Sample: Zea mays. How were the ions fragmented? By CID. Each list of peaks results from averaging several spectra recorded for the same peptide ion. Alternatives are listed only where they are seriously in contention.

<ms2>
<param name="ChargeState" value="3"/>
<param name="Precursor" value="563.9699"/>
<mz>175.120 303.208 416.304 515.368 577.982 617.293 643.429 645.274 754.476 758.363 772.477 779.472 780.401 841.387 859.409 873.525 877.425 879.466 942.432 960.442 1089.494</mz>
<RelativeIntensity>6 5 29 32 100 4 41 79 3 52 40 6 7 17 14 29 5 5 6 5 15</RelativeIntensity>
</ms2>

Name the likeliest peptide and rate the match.
1. MDRAELTTEQVLKR (firm)

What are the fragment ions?
175.120 [y1+]; 303.208 [y2+]; 416.304 [y3+]; 515.368 [y4+]; 643.429 [y5+]; 754.476 [y6-H2O+]; 772.477 [y6+]; 873.525 [y7+]

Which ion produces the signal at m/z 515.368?
m/z 515.368 is due to y4+, that is, the last 4 residues (VLKR), charge 1+.

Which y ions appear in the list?
y1, y2, y3, y4, y5, y6 and y7.